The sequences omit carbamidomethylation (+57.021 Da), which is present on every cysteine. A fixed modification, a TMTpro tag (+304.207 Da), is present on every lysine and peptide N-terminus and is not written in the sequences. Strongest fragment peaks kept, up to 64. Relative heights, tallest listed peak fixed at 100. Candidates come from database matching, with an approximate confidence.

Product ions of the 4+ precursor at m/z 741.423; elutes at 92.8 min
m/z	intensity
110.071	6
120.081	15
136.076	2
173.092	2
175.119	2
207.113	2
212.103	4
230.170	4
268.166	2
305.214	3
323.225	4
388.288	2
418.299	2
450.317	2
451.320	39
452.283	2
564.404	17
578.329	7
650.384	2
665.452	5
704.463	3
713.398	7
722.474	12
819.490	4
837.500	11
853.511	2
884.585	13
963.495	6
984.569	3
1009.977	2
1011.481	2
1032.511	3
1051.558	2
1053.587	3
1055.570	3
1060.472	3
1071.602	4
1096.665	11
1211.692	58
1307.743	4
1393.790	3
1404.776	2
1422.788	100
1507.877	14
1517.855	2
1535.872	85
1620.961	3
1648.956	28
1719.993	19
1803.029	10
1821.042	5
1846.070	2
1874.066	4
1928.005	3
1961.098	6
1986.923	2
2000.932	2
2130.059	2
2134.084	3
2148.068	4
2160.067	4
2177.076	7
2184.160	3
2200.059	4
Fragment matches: 451.320 y1 +K; 564.404 y2 +I; 665.452 y3 +T; 722.474 y4 +G; 837.500 y5 +D; 984.569 y6 +F; 1071.602 y7 +S; 452.283 b1 +F; 884.585 b2 +K; 1096.665 b4 +PD; 1211.692 b5 +D; 1422.788 b7 +PN; 1535.872 b8 +L; 1648.956 b9 +L; 1719.993 b10 +A; 1821.042 b11 +T; 704.463 y4-H2O; 819.490 y5-H2O; 1053.587 y7-H2O; 1404.776 b7-H2O; 1517.855 b8-H2O; 1803.029 b11-H2O; 1874.066 b12-H2O; 1961.098 b13-H2O; 1507.877 a8; 1620.961 a9; 173.092 internal AT; 212.103 internal PN; 120.081 Imm-F; 305.214 tag ion
Best candidate: FKPDDPNLLATASFDGTIK
Estimated probability: 0.99
Close rivals: none
Mods: only the fixed ones | Formula: C117[13C]21H219N25[15N]6O39 | Theoretical neutral mass: 2961.6633 Da | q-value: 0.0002 | Observed mass: 2961.663 Da | Stretches of unproven order: P3-D4, P6-N7

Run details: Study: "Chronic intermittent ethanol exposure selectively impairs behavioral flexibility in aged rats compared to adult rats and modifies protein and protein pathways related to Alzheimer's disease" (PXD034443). Species of origin: Rattus norvegicus. The protease used was trypsin. Source instrument: Q Exactive HF.